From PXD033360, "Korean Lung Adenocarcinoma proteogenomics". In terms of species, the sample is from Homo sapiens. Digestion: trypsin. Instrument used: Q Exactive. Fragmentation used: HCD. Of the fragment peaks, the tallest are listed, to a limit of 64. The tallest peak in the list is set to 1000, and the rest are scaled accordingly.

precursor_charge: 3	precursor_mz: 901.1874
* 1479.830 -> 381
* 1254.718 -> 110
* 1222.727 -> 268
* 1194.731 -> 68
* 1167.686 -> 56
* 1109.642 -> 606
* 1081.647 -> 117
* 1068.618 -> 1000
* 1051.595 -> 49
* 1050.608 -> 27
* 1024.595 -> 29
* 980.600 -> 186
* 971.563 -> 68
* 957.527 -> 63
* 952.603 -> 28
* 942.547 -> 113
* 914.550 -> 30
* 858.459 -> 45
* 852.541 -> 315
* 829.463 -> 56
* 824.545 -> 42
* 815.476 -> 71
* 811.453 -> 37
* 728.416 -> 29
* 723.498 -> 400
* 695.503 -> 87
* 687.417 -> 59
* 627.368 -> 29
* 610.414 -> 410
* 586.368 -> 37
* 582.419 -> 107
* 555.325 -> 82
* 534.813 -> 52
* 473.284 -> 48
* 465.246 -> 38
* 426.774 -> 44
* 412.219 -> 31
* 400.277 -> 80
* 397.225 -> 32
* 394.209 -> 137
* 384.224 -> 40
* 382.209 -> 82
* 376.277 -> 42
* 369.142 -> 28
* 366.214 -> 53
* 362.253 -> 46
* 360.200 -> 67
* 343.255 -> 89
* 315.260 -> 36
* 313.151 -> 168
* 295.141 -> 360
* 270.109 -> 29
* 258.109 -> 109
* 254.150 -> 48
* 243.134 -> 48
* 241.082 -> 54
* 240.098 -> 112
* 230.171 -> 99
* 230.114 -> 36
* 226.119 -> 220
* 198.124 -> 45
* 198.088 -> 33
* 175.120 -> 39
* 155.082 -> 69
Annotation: 175.120 y1 | 360.200 y4 | 473.284 y5 | 586.368 y6 | 687.417 y7 | 815.476 y8 | 914.550 y9 | 971.563 y10 | 1068.618 y11 | 534.813 y11 2+ | 1167.686 y12 | 1254.718 y13 | 1479.830 y15 | 343.255 b1 | 400.277 b2 | 610.414 b4 | 723.498 b5 | 852.541 b6 | 980.600 b7 | 1109.642 b8 | 1222.727 b9 | 1050.608 y11-H2O | 1051.595 y11-NH3 | 315.260 a1 | 582.419 a4 | 695.503 a5 | 824.545 a6 | 952.603 a7 | 1081.647 a8 | 1194.731 a9 | 155.082 int. GP | 198.124 int. PQ-CO | 226.119 int. PQ | 230.114 int. QT | 240.098 int. EQ-H2O | 243.134 int. LE | 254.150 int. VPG | 258.109 int. EQ | 295.141 int. PQS-H2O | 313.151 int. PQS | 382.209 int. PGVQ | 412.219 int. PQSV | 230.171 whole tag
Rank 1: [+229.1629]-LGPLLEQEIPQSVPGVQTLLGAGR [high]
Formula: C118[13C]4H206N31[15N]O36; Precursor error: +1.0 ppm; Backbone bonds with an ion: 19 of 23; Protein: PH-interacting protein (PHIP, Q8WWQ0); Position in protein: 82-105; Observed mass: 2700.540 Da; Order not shown by the fragments: P3-L4, P10-Q11, G21-G23